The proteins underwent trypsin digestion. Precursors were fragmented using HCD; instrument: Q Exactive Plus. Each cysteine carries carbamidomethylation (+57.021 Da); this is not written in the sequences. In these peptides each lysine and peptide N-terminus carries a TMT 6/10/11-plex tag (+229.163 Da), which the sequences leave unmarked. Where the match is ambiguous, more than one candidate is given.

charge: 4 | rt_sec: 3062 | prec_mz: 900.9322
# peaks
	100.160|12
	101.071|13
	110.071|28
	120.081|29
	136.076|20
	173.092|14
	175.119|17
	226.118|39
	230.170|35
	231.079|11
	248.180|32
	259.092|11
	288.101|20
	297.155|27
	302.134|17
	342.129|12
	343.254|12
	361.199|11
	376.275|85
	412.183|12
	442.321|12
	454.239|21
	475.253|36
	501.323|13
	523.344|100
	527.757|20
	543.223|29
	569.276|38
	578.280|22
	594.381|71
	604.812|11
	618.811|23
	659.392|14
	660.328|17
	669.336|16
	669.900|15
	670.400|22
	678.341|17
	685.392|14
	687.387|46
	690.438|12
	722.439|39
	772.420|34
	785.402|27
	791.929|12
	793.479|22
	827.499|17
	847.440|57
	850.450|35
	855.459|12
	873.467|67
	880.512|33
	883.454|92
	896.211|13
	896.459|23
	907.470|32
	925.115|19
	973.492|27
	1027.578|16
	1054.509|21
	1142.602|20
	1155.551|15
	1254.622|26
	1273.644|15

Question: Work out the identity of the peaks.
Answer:
y2	523.344
y1	376.275
y3	594.381
b5	687.387
y4	722.439
intact tag	230.170
b6	850.450
y6	880.512
b7	907.470
int(PQAMD)	543.223
F immonium	120.081
int(PQA)	297.155
y12^2	785.402
b10	1254.622
y5	793.479
b8	1054.509
Y immonium	136.076
y8	1142.602
int(TAE)	302.134
y7	1027.578
y9	1273.644
b9	1155.551
a5	659.392
b3	501.323
Q immonium	101.071
int(DPQA)	412.183

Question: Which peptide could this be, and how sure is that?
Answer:
1. SLAGEYGM(ox)TVTAEETMDPQAMDFSAQAFK (confident)